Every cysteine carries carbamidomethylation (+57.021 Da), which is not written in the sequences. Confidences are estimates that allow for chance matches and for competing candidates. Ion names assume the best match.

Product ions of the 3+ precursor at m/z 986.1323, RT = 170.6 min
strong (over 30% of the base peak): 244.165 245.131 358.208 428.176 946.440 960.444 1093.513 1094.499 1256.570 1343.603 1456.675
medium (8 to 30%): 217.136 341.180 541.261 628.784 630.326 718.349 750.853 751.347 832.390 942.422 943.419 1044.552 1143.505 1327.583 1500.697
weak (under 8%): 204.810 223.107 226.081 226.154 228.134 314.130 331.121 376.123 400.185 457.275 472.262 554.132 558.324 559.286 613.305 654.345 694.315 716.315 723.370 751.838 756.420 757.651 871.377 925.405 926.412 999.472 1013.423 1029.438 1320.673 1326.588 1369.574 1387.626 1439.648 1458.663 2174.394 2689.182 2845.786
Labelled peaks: 217.14 is a2; 226.15 is y2-H2O; 228.13 is internal LN; 244.17 is y2; 245.13 is b2; 341.18 is y3-NH3; 358.21 is y3; 428.18 is internal SDQP; 457.28 is y4; 472.26 is b4; 541.26 is internal PSENL; 558.32 is y5; 559.29 is b5; 613.31 is b6-NH3; 628.78 is y10++; 630.33 is b6; 654.35 is internal PSENLI; 718.35 is y6; 832.39 is b8; 943.42 is b9-NH3; 946.44 is y8; 960.44 is b9; 1093.51 is y9; 1256.57 is y10; 1326.59 is y11-NH3; 1343.60 is y11; 1387.63 is b13; 1439.65 is y12-NH3; 1456.68 is y12; 1500.70 is b14
Candidate peptides:
#1 MILNSASDQPSENLISYFNNCTVNPK - 0.99
Molecular formula: C126H198N34O44S2
Share of listed intensity explained: 74%
Bonds covered: 17 of 25
Neutral mass: 2955.375 Da
Residues the ladder does not order: M1-I2, L3-N4, S7-D8, P10-N13, P25-K26

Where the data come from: The sample under study is from Homo sapiens. Sample details: strain: K562; treatment: none (nuclear proteome); extract: nuclear extract, FASP digest; method: label-free, SAX fractionation; fraction: SAX pH 4. Precursor fragmentation: HCD.